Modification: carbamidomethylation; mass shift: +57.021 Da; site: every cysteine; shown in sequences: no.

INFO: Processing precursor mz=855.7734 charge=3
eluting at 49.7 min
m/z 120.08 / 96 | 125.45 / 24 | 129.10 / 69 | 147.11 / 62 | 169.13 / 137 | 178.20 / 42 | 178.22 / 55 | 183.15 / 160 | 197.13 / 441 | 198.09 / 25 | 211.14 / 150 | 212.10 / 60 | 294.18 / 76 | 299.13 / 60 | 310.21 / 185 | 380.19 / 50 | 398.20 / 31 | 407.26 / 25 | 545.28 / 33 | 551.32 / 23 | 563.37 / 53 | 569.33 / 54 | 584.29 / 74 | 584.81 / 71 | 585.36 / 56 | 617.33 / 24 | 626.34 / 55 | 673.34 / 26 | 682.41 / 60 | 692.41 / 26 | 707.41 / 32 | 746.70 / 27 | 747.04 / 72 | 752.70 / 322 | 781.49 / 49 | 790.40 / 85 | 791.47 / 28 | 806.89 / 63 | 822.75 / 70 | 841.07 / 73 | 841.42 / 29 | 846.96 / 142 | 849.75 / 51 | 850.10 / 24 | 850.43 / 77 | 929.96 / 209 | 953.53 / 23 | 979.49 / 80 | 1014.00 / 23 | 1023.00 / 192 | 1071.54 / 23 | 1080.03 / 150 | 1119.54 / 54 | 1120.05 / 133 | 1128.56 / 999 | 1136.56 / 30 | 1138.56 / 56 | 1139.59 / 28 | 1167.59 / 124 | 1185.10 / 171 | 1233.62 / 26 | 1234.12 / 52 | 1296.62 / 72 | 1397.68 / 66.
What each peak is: 1128.56 y19(2+), 197.13 b2, 752.70 y19(3+), 929.96 y15(2+), 1023.00 y17(2+), 310.21 b3, 1185.10 y20(2+), 183.15 internal PL-CO, 211.14 internal PL, 1080.03 b19(2+), 169.13 a2, 1120.05 y19-NH3(2+), 1167.59 y9, 120.08 immonium F, 790.40 y20(3+), 979.49 y16(2+), 294.18 y2, 584.29 y9(2+), 1296.62 y10, 822.75 y21(3+), 129.10 y1-H2O, 1397.68 y11, 806.89 y13(2+), 147.11 y1, 212.10 internal PN, 299.13 internal PNS, 1119.54 y19-H2O(2+), 563.37 y4, 1234.12 y21(2+)+i, 545.28 internal PNSVF, 707.41 b7, 398.20 internal PNSV, 1136.56 b20(2+), 791.47 y6, 1233.62 y21(2+), 692.41 y5, 407.26 b4, 850.10 prec-NH3(3+), 1014.00 y17-H2O(2+)
Match: VPLPNSVFVNTTESCEVERLFK [confident]
Chemical formula: C114H181N29O36S
Explained intensity: 80%
Bonds covered: 17 of 21
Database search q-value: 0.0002
Stretches of unproven order: F8-V9, N10-T11, S14-E16

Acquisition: Conditions of this sample: run type: standard; material: synthetic tryptic peptide pool. Instrument and fragmentation method: Orbitrap Fusion ETD, HCD. These are synthetic peptides, not a digest.